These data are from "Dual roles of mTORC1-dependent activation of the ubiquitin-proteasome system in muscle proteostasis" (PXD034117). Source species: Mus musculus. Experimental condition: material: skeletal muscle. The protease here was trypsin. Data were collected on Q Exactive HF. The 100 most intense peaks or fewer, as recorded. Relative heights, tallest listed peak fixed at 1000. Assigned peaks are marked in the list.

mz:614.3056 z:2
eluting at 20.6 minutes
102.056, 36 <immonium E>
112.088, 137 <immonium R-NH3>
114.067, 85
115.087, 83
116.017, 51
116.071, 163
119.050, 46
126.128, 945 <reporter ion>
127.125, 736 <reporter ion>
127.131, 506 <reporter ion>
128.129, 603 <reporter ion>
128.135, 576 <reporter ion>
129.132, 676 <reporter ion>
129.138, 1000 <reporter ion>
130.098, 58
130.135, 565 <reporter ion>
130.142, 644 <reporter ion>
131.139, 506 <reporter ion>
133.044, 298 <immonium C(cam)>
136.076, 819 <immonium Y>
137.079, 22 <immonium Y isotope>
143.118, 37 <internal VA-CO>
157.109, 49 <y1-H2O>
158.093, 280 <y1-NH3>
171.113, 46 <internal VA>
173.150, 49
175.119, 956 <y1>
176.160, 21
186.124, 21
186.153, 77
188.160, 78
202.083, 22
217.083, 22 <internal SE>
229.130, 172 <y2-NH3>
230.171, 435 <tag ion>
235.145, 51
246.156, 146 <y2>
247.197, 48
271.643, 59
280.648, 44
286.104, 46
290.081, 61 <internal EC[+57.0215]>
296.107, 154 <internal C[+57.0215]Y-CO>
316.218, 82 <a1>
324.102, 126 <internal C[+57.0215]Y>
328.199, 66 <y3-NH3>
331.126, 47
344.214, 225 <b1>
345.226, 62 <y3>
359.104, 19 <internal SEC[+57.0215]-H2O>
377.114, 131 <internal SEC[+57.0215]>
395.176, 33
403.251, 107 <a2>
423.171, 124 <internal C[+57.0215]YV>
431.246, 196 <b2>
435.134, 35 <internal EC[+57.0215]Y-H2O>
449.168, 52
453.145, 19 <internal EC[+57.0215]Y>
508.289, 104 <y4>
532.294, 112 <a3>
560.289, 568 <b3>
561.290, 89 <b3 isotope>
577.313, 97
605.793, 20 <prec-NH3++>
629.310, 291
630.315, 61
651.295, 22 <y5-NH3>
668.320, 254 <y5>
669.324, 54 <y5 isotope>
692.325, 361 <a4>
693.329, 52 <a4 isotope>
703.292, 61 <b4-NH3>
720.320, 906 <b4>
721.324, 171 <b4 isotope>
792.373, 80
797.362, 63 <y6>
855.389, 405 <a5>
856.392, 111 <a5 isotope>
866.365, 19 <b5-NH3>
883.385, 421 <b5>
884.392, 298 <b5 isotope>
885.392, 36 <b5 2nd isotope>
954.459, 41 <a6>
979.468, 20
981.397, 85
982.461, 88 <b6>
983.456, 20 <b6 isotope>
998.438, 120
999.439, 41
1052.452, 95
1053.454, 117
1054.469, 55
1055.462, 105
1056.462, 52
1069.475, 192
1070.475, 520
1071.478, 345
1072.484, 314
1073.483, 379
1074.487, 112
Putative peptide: [+229.1629]-NSEC[+57.0215]YVAR 0.99
Modified residues: a TMT 6/10/11-plex tag on the N-terminus and carbamidomethylation on C4 | Share of listed intensity explained: 79% | Bond coverage: 7 of 7 | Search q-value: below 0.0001 | Protein: Titin (Ttn, A2ASS6) | Residues: 25300-25307 | Neutral mass: 1226.597 Da